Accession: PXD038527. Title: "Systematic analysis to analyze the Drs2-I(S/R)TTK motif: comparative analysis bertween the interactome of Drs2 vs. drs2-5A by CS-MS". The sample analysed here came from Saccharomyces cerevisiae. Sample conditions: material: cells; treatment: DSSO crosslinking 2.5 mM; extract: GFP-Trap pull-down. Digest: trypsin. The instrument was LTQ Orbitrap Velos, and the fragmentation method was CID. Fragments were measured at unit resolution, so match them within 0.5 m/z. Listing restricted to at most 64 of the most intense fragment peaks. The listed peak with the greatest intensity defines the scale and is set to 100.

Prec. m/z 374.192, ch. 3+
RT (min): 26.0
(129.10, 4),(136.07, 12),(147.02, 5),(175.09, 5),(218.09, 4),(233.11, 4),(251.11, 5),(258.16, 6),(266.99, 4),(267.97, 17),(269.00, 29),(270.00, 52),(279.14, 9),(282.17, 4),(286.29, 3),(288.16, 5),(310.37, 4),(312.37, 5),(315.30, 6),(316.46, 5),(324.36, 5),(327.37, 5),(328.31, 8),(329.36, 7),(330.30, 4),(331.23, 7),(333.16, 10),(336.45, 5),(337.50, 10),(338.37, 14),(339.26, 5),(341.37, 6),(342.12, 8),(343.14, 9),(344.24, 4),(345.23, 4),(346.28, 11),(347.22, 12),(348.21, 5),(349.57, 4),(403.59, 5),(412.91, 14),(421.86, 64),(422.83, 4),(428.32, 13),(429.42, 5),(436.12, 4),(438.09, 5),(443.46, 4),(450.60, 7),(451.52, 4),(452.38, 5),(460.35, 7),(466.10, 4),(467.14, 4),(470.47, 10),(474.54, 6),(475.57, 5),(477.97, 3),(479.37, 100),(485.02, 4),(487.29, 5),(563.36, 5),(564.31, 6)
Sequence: YDEREPLAK 0.99
Molecular formula: C49H77N13O17 | Taxon: Saccharomyces cerevisiae | Observed mass: 1119.554 Da | Residues the ladder does not order: E3-R4, A8-K9
Annotation: 136.07 -> Y immonium, 218.09 -> y2, 279.14 -> b2, 331.23 -> y3, 338.37 -> b5-18^2, 347.22 -> b5^2, 412.91 -> y7-18^2, 421.86 -> y7^2, 428.32 -> y4, 429.42 -> y4 M+1, 470.47 -> y8-18^2, 479.37 -> y8^2, 564.31 -> b4